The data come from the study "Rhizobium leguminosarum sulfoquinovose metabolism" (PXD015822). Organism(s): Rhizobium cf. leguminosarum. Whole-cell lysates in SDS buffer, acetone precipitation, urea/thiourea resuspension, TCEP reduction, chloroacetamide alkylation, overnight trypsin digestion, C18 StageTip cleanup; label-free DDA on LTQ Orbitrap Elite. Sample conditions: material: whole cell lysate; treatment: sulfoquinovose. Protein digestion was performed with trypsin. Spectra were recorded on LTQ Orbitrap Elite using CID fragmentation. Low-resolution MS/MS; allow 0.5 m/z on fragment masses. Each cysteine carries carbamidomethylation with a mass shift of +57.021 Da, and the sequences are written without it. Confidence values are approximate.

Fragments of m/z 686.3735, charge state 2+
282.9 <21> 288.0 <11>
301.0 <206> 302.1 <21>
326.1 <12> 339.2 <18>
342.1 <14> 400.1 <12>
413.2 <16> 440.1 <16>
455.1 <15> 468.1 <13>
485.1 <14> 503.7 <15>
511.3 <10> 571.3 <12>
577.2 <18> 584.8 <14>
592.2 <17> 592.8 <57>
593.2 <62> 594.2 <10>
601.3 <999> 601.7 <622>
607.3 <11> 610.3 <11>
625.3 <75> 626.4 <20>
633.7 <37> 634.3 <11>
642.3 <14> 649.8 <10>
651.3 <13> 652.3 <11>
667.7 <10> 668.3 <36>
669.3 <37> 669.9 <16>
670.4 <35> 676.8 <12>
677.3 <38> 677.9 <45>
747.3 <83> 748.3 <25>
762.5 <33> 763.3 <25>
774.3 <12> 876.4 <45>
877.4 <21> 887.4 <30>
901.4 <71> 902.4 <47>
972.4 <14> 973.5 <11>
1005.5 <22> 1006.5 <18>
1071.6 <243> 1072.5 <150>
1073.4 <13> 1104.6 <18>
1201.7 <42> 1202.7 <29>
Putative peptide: GIPVENHPQVPGK
How sure: very strong, 99%
Formula: C61H98N18O18
Calculated mass: 1370.7306 Da
Intensity explained: 59%
Bond coverage: 6 of 12
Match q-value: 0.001
Labelled peaks:
- y3, 301.0
- y6, 625.3
- y7, 762.5
- y8, 876.4
- y9, 1005.5
- y11, 1201.7
- y11^2, 601.3
- b7, 747.3
- b10, 1071.6
- b6-17, 593.2
- parent-18^2, 677.3
- b6-17 iso1, 594.2
- y6 iso1, 626.4
- b7 iso1, 748.3
- y8 iso1, 877.4
- y9 iso1, 1006.5
- b10 iso1, 1072.5
- y11 iso1, 1202.7